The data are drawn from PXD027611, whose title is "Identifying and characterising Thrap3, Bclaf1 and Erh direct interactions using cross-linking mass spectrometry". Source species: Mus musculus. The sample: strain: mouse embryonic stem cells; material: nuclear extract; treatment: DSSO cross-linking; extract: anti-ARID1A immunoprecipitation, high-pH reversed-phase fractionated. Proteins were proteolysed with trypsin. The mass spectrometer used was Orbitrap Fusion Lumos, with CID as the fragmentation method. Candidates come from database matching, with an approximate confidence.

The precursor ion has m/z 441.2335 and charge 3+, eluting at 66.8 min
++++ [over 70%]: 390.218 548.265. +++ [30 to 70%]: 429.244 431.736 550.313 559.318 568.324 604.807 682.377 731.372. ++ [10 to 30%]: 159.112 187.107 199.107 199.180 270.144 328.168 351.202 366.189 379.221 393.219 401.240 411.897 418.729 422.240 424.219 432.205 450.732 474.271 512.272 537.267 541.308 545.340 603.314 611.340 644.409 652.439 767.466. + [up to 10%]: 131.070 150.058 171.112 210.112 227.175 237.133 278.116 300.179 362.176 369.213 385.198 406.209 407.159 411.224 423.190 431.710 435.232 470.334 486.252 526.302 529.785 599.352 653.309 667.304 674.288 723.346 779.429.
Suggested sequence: IIRTDWDAGFK - very high, 99%
PTMs: none
Calculated monoisotopic mass: 1320.6826 Da
Cleavages seen: 6 of 10
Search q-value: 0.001
Source protein: Nuclear cap-binding protein subunit 2 (Ncbp2, Q9CQ49)
Protein positions: 110-120
Order taken from the database: R3-D5, G9-K11
Fragment matches: 351.202: y3 +GFK | 422.240: y4 +A | 537.267: y5 +D | 723.346: y6 +W | 362.176: y6^2 | 548.265: y9^2 +RTD | 604.807: y10^2 +I | 227.175: b2 +II | 599.352: b5 +RTD | 300.179: b5^2 | 393.219: b6^2 +W | 450.732: b7^2 +D | 486.252: b8^2 +A | 199.180: a2 | 435.232: parent-H2O^3